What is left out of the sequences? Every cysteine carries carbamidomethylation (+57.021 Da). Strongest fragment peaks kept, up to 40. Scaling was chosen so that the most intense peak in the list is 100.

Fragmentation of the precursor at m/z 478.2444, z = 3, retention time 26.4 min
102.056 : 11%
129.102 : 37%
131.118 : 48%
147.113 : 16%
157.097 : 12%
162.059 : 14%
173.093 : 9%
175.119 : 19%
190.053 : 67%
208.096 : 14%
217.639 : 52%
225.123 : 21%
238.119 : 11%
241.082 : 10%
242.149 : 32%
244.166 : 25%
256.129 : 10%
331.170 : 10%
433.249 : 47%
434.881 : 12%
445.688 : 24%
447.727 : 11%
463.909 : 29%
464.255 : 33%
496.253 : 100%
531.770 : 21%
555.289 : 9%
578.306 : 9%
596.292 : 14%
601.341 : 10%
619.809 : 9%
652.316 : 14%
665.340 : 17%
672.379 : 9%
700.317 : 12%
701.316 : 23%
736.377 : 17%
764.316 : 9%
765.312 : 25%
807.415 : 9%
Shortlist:
  LQEAPSAASQM(ox)KR 0.99
Chemical formula: C58H101N19O21S | Matched intensity: 40% | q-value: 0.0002 | Taxon: Homo sapiens
Annotation: Imm-E (102.06); y(1) (175.12); b(2)-NH3 (225.12); int. APS-H2O (238.12); b(2) (242.15); int. APS (256.13); y(8)^2 (447.73); y(9)-CH4SO^2 (464.26); y(9)^2 (496.25); y(10)^2 (531.77); y(4) (578.31); y(11)^2 (596.29); y(5)-CH4SO (601.34); y(5) (665.34); y(6)-CH4SO (672.38); y(6) (736.38); y(7) (807.42)

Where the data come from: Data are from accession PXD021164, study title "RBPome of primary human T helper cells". The sample originates from Homo sapiens. The study maps RNA-binding proteins (the RBPome) of primary T helper cells by UV crosslinking followed by oligo-dT RNA interactome capture and orthogonal organic phase separation. This human RNA interactome capture subset compares UV-crosslinked with non-crosslinked CD4+ T cell blasts cultured under TH0 conditions from separate donors, plus one induced regulatory T cell sample. The sample: material: induced regulatory CD4+ T cells; treatment: UV crosslinking; extract: oligo-dT RNA interactome capture eluate, RNase treated. Digest: trypsin. Mass spectrometer: Q Exactive HF. Fragmentation method: HCD.